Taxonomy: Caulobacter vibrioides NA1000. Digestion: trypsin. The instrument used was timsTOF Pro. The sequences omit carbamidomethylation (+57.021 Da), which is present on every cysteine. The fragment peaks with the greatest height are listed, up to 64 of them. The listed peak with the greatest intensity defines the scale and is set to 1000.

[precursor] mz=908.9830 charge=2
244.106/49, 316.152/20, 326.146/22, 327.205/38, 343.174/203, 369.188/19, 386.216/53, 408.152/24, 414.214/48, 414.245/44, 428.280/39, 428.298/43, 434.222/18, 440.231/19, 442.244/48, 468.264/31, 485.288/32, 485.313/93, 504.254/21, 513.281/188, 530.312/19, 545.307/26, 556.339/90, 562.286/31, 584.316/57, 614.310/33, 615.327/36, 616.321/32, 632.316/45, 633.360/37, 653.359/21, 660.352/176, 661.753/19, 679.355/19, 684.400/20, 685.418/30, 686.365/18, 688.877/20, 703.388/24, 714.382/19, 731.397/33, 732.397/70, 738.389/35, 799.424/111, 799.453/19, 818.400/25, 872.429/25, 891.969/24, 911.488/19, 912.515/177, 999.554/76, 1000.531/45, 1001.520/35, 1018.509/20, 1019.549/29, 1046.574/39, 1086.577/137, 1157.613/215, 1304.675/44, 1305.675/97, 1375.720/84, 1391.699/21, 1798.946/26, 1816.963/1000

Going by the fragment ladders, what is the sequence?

Precursor m/z 908.9830, charge 2+, neutral mass 1815.951 Da.

In the y series, reading runs from the C-terminus and begins at water plus a proton (19.018):
y(n) 428.280: +409.262 = a gap, not read here
y(n) 485.313: +57.033 = G
y(n) 556.339: +71.026 = A
y(n) 684.400: +128.061 = Q
y(n) 799.424: +115.024 = D
y(n) 912.515: +113.091 = L/I
y(n) 999.554: +87.039 = S
y(n) 1086.577: +87.023 = S
y(n) 1157.613: +71.036 = A
y(n) 1304.675: +147.062 = F
y(n) 1375.720: +71.045 = A
Delta (MH+ - last y): 441.24 = a gap, not read here

For the b series, read from the N-terminus and start from a proton (1.007):
b2 244.106: +243.099 = perhaps D + Q, or E + N, or G + W (order unknown)
b3 343.174: +99.068 = V
b4 442.244: +99.070 = V
b5 513.281: +71.037 = A
b6 660.352: +147.071 = F
b7 731.397: +71.045 = A

What the steps support is <gap 243.099>VVAFASSLDQAG<gap 409.262>; they leave the rest open. Each L may be isoleucine.

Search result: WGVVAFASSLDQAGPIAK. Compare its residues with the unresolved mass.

243.099: WG, 243.101 by calculation
409.262: PIAK, 409.269 by calculation
The peptide's calculated mass is 1815.952 Da.

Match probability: 99%
Fragment ions: y4 (428.280), y5 (485.313), y6 (556.339), y7 (684.400), y8 (799.424), y9 (912.515), y10 (999.554), y11 (1086.577), y12 (1157.613), y13 (1304.675), y14 (1375.720), b2 (244.106), b3 (343.174), b4 (442.244), b5 (513.281), b6 (660.352), b7 (731.397), y14-H2O^2 (679.355), b10-H2O (1000.531), a5 (485.288), a7 (703.388), parent (1816.963), int. SLD (316.152), int. GVVA (327.205)